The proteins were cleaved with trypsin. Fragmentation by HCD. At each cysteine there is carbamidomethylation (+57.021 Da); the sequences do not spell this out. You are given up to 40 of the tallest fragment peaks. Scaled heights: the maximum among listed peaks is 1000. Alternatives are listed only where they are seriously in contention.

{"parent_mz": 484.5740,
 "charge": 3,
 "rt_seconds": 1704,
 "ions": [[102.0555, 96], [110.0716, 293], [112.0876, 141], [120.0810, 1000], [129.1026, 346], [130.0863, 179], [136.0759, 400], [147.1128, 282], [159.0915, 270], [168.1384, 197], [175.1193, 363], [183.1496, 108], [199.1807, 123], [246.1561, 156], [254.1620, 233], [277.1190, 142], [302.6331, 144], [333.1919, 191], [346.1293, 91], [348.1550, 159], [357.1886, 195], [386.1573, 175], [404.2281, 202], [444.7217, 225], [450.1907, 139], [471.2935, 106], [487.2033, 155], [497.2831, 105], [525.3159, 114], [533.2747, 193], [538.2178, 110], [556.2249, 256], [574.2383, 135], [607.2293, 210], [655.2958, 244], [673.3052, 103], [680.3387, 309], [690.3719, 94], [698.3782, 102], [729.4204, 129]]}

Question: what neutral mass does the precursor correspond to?
1450.700 Da, which is the difference m/z − 1.00728 multiplied by 3.

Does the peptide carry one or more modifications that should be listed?
Yes, cyclisation to pyroglutamate on the N-terminus.

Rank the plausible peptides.
(pyro)-QHHTSVVFEAWK
Confidence: confident

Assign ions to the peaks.
y1 (147.1128); y2 (333.1919); y3 (404.2281); y4 (533.2747); y5 (680.3387); b3 (386.1573); b4 (487.2033); b5 (574.2383); b6 (673.3052); y1-H2O (129.1026); y1-NH3 (130.0863); b5-H2O (556.2249); b6-H2O (655.2958); int(FE) (277.1190); int(FEA) (348.1550); immonium E (102.0555); immonium H (110.0716); immonium F (120.0810); immonium W (159.0915)

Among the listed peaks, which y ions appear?
y1, y2, y3, y4 and y5.